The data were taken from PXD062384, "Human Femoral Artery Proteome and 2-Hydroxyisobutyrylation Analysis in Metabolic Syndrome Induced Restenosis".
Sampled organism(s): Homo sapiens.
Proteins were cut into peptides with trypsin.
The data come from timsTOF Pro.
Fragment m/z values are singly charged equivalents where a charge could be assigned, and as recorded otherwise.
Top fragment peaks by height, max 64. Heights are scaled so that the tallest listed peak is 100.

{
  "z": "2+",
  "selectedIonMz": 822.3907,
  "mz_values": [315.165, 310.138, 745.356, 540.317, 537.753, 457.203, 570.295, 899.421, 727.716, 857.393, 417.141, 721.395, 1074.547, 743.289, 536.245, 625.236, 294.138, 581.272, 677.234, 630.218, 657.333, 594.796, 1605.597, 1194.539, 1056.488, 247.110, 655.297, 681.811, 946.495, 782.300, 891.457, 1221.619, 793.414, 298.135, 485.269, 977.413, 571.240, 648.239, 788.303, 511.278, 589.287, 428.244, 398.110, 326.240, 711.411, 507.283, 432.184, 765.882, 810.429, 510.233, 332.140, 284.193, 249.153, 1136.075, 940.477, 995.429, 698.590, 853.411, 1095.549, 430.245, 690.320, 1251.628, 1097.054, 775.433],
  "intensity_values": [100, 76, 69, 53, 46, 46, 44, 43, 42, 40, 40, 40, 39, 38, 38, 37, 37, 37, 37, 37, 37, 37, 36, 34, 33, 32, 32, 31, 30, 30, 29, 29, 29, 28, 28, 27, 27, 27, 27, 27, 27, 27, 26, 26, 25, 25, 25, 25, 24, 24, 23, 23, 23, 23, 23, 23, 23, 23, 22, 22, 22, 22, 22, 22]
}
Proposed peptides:
1) NSLLGMEGANSIFSGF, 99%
Theoretical neutral mass: 1642.7661 Da
Mass error: +0.4 ppm
Intensity explained: 26%
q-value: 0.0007
Source protein: Complement C1q subcomponent subunit B (C1QB, P02746)
Position in protein: 230-245
Taxon: Homo sapiens
Precursor neutral mass: 1642.767 Da
Termini: one end was not made by the enzyme
Residues the ladder does not order: N1-L3, M6-E7, G8-N10, S14-F16
Ion assignments: 284.19 -> internal LLG | 298.14 -> b3-NH3+ | 310.14 -> y3+ | 315.17 -> b3+ | 428.24 -> b4+ | 457.20 -> y4+ | 485.27 -> b5+ | 570.30 -> y5+ | 657.33 -> y6+ | 745.36 -> b7+ | 899.42 -> y9+ | 1056.49 -> b11-H2O+